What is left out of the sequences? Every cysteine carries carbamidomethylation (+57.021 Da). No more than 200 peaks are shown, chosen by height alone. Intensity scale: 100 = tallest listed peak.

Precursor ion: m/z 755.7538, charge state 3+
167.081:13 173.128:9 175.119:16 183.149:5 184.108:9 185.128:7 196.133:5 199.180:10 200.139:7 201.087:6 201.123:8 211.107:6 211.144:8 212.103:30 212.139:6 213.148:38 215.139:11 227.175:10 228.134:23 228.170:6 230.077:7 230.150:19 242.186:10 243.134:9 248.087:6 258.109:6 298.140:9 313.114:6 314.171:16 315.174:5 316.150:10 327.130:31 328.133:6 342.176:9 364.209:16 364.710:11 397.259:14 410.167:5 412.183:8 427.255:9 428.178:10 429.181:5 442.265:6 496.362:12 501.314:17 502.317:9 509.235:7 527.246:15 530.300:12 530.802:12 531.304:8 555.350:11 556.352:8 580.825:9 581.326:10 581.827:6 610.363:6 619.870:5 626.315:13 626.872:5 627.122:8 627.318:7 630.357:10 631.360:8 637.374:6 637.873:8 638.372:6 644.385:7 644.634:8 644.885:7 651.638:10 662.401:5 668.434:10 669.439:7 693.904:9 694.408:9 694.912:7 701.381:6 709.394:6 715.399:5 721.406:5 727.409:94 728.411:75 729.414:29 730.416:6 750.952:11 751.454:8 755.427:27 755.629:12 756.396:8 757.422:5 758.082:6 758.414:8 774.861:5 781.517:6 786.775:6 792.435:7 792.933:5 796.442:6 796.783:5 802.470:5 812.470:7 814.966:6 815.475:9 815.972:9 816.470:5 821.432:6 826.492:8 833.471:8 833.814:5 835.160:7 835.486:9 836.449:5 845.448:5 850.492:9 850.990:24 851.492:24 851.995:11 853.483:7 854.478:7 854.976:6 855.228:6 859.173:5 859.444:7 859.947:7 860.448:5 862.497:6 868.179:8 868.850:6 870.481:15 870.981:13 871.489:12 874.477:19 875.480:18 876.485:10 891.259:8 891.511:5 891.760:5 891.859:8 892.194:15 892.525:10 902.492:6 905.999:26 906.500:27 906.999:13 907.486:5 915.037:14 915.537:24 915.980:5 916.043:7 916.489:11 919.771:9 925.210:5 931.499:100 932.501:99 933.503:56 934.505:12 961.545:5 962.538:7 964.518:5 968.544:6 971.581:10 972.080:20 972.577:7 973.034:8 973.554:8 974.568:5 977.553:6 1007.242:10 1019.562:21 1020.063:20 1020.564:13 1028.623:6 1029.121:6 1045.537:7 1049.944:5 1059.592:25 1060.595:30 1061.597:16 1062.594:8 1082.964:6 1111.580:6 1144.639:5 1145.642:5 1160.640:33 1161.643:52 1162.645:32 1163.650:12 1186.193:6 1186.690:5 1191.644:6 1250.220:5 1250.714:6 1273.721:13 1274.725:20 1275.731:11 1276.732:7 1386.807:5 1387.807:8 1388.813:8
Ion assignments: 175.119 y1+ +R | 977.553 y8+ | 792.435 y14++ | 870.481 y16++ +GV | 905.999 y17++ +A | 962.538 y18++ +I | 1019.562 y19++ +N | 228.134 b2+ +VQ | 342.176 b3+ +N | 1060.595 b11+ | 530.802 b11++ | 211.107 b2-NH3+ | 200.139 a2+ | 531.304 b11++ isotope | 792.933 y14++ isotope | 870.981 y16++ isotope | 871.489 y16++ 2nd isotope | 906.500 y17++ isotope | 906.999 y17++ 2nd isotope | 1020.063 y19++ isotope | 1020.564 y19++ 2nd isotope | 1061.597 b11+ isotope | 1062.594 b11+ 2nd isotope
Hits:
- VQNIAGVAVAHIN(+0.98)GFISELRR	moderate
Precursor neutral mass: 2264.240 Da

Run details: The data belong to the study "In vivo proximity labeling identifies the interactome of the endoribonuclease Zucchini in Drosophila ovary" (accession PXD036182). The sample material stems from Drosophila melanogaster. Recorded for this sample: material: ovary; genotype: transgenic Zucchini-TurboID; treatment: bait: Zucchini-TurboID; extract: streptavidin-enriched biotinylated peptides. Enzymatic digestion was performed using trypsin. Setup: Orbitrap Eclipse, HCD.